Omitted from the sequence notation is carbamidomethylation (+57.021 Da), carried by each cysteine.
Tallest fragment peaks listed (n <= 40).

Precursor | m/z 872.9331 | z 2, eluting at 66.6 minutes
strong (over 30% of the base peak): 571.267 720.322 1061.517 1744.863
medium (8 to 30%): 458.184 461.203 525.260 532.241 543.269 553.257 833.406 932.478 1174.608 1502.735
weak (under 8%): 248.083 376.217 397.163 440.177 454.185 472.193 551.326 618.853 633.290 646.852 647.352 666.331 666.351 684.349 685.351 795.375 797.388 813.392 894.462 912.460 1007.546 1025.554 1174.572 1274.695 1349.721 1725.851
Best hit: EIGDGVIEVLATSGDNR
Assignment confidence: good
Mods: none | Theoretical neutral mass: 1743.8639 Da | Mass error: -7.0 ppm | Matched intensity: 77% | Backbone bonds with an ion: 8 of 16 | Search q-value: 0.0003 | Neutral mass: 1743.852 Da
Annotated peaks: 397.163 b4-18, 454.185 b5-18, 461.203 y4, 472.193 b5, 553.257 b6-18, 571.267 b6, 666.351 b7-18, 684.349 b7, 720.322 y7, 795.375 b8-18, 813.392 b8, 833.406 y8, 894.462 b9-18, 912.460 b9, 932.478 y9, 1007.546 b10-18, 1025.554 b10, 1061.517 y10, 1174.608 y11, 1502.735 y15, 1744.863 parent

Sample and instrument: The proteins were cleaved with trypsin.